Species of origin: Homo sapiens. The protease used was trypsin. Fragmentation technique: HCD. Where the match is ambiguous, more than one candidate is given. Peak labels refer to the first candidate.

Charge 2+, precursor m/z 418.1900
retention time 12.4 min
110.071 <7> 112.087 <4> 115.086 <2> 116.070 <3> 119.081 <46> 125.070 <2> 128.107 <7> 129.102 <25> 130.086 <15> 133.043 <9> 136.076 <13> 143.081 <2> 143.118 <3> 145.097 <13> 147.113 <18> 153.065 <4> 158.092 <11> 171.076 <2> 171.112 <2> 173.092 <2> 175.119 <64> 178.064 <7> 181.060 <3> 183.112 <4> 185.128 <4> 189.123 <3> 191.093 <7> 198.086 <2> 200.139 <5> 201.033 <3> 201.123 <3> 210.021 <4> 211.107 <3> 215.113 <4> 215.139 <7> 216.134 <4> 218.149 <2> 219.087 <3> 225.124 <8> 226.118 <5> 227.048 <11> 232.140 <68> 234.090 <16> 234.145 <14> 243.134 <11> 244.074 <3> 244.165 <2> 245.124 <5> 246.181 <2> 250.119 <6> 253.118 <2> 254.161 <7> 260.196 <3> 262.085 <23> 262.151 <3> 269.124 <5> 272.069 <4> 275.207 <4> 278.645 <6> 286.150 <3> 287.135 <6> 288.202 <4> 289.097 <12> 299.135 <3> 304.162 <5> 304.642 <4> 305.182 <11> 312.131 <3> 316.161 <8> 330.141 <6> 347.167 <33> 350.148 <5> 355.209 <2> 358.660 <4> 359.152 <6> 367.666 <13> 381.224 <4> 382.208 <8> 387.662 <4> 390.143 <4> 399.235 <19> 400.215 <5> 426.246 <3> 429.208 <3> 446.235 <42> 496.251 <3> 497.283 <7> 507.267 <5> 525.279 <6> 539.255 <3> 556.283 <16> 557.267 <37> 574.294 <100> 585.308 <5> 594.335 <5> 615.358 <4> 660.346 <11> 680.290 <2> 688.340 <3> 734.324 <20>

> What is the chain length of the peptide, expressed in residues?
7 residues long.

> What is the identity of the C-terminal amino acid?
Residue: arginine (R).

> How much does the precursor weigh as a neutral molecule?
834.365 Da, found by subtracting 1.00728 from the m/z and multiplying the difference by 2.

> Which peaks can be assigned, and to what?
y1 175.119; y2 232.140; y3 347.167; y4 446.235; y5 574.294; y6 734.324; y6²⁺ 367.666; b2 262.085; b3 390.143; y1-NH3 158.092; y2-NH3 215.113; y3-NH3 330.141; y4-NH3 429.208; y5-NH3 557.267; y6-NH3²⁺ 359.152; b2-H2O 244.074; a2 234.090; int(C(+57.02)Q) 289.097; imm R-NH3 112.087; imm C(cam) 133.043

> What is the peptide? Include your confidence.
{"TC(+57.02)QVN(+0.98)GR": "secure"}